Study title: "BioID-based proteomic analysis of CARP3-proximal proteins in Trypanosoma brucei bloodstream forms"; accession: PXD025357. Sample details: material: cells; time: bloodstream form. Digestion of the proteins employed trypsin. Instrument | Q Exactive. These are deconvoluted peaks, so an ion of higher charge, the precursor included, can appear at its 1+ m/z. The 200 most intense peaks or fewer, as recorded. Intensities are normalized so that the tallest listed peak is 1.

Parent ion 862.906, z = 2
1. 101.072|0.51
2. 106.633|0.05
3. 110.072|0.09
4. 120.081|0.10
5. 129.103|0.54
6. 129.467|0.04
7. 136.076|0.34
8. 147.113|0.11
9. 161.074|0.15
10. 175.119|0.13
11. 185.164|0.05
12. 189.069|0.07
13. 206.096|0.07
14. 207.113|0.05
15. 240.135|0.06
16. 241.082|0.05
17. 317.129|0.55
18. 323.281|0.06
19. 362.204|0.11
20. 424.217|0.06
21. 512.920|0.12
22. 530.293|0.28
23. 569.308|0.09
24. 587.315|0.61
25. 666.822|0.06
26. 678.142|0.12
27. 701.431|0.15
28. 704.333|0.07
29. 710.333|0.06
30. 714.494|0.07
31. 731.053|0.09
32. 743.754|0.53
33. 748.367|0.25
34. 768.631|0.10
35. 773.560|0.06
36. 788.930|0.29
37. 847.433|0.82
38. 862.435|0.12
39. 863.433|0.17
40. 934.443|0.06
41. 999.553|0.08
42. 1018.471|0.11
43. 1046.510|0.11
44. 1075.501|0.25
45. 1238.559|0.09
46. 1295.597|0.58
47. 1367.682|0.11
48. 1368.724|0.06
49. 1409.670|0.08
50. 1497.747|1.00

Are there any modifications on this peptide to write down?
No modifications to list.

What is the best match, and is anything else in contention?
GMQLGYGGNPYGPAGTGK (confident)

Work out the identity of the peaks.
y9 (847.43), y7 (587.32), y14 (1295.60), b3 (317.13), y1-H2O (129.10), imm(Q) (101.07), imm(Y) (136.08), y6 (530.29), y12 (1075.50), a2 (161.07), y4 (362.20), y1 (147.11), y7-H2O (569.31), y13 (1238.56), b2 (189.07), y9++ (424.22)

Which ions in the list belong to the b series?
b2 and b3.

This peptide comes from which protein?
Cytoplasmic dynein 2 heavy chain 1 (Tb11.02.0030, Q386R7), residues 1706 to 1723; it is shared, with other genes numbering 2.

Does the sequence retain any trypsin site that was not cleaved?
The peptide contains none.